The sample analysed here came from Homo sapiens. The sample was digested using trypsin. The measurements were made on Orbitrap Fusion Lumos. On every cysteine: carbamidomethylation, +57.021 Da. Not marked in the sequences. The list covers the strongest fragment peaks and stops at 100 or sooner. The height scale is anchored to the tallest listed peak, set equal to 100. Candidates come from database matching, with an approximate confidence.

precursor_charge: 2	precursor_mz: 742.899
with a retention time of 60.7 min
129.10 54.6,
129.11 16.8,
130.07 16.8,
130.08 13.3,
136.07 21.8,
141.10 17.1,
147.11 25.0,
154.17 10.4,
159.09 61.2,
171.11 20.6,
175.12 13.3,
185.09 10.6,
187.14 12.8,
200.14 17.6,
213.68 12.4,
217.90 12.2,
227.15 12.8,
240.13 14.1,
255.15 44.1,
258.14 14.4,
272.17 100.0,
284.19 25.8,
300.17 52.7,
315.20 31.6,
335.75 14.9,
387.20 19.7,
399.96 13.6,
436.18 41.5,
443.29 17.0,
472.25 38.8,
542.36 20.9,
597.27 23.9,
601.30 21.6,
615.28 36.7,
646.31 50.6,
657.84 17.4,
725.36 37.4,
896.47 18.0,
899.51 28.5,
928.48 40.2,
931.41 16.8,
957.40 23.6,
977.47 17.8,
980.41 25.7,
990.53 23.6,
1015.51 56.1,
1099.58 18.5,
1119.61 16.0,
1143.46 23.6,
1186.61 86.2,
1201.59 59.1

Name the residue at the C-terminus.
K (lysine).

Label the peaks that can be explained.
y1-H2O: 129.10
y1-NH3: 130.08
y1: 147.11
Imm-W: 159.09
b2: 171.11
y2-H2O: 258.14
b3: 284.19
y3: 436.18
internal PPICE: 597.27
y10^2: 601.30
y5: 646.31
y11^2: 657.84
y6-H2O: 725.36
y8: 928.48
y9: 1015.51
y10: 1201.59

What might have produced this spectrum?
  VAIWSGKPPICEK (99%)

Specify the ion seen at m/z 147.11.
The ion y1 accounts for m/z 147.11: the last residue (K), charge 1+.